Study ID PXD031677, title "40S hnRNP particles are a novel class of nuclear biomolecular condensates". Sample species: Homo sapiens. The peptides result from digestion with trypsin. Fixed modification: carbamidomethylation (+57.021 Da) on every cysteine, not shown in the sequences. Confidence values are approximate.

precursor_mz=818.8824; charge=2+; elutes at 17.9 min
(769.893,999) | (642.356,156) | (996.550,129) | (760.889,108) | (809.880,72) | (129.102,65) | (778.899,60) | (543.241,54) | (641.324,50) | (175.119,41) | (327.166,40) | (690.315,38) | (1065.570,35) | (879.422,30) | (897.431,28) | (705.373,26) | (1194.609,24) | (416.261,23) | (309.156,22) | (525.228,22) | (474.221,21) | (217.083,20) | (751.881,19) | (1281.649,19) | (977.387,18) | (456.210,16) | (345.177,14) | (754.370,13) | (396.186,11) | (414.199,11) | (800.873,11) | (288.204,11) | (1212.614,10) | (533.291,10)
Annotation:
| m/z | ion |
|---|---|
| 175.119 | y_1+ |
| 288.204 | y_2+ |
| 416.261 | y_3+ |
| 642.356 | y_5+ |
| 996.550 | y_8+ |
| 754.370 | y_6-NH3+ |
| 977.387 | b_9-H2O+ |
| 809.880 | prec-H2O++ |
Leading candidate: GEEGH(ox)DPKEPEQLR (outside chance, 35%) or another sequence or form (favoured, 65%)
Precursor neutral mass: 1635.750 Da